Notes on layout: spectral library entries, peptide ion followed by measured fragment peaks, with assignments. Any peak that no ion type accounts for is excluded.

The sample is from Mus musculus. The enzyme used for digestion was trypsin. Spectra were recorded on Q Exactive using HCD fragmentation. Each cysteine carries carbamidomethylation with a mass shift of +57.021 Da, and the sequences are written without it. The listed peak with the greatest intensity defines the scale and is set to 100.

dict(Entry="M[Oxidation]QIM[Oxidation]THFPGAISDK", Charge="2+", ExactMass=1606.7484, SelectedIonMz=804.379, mass=[120.080, 129.102, 130.086, 147.112, 212.102, 226.117, 262.139, 276.100, 325.185, 349.171, 389.183, 610.285, 669.350, 687.362, 710.327, 772.380, 834.432, 857.393, 971.488, 1072.542, 1155.576, 1219.560], relInt=[24, 26, 24, 42, 44, 18, 17, 55, 17, 70, 34, 16, 15, 100, 16, 49, 34, 19, 23, 33, 23, 19], assignment=["imm(F)", "y1-H2O", "y1-NH3", "y1", "b2-CH4SO", "PGA internal", "y2", "b2", "b3-CH4SO", "y3", "b3", "y11(2+)", "y7-H2O", "y7", "b6-CH4SO", "precursor-CH4SO(2+)", "y8", "b7-CH4SO", "y9", "y10", "y11-CH4SO", "y11"])
How sure: 0.99

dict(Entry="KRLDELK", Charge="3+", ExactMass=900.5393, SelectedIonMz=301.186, mass=[84.044, 84.081, 86.096, 102.055, 112.087, 129.102, 130.086, 134.591, 147.112, 248.646, 260.196, 268.176, 295.510, 313.167, 371.227, 385.218, 387.228, 496.286, 504.264, 514.260, 625.328, 642.357], relInt=[5, 100, 69, 10, 4, 27, 20, 4, 21, 18, 8, 12, 9, 6, 6, 7, 9, 12, 3, 8, 13, 2], assignment=["imm(E-H2O)", "imm(K-NH3)", "imm(L/I)", "imm(E)", "imm(R-NH3)", "y1-H2O", "y1-NH3", "b2-NH3(2+)", "y1", "b4-NH3(2+)", "y2", "b2-NH3", "precursor-NH3(3+)", "b5-NH3(2+)", "y3-H2O", "RLD internal", "y6(2+)", "b4-NH3", "y4", "RLDE internal", "b5-NH3", "b5"])
How sure: 0.98

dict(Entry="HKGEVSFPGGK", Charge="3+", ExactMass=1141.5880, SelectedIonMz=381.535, mass=[84.045, 84.081, 110.071, 120.080, 129.102, 130.086, 147.112, 179.607, 186.123, 204.133, 212.102, 261.155, 340.198, 358.207, 452.223, 505.279, 592.308, 638.323], relInt=[13, 55, 54, 94, 50, 25, 30, 38, 9, 34, 10, 43, 7, 100, 12, 8, 8, 7], assignment=["imm(E-H2O)", "imm(K-NH3)", "imm(H)", "imm(F)", "y1-H2O", "y1-NH3", "y1", "y4(2+)", "y2-H2O", "y2", "PGG internal", "y3", "y4-H2O", "y4", "b4", "y5", "y6", "b6"])
How sure: 0.99

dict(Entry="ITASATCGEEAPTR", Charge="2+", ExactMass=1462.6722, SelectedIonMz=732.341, mass=[159.076, 175.118, 187.071, 187.143, 197.127, 215.138, 268.165, 373.218, 444.256, 573.297, 702.339, 759.361, 919.389, 1091.471, 1178.504, 1249.544, 1350.582], relInt=[31, 37, 14, 62, 100, 59, 53, 63, 56, 33, 16, 69, 82, 73, 77, 79, 23], assignment=["AS internal", "y1", "GE internal", "a2", "b2-H2O", "b2", "b3-H2O", "y3", "y4", "y5", "y6", "y7", "y8", "b11", "y11", "y12", "y13"])
How sure: 0.99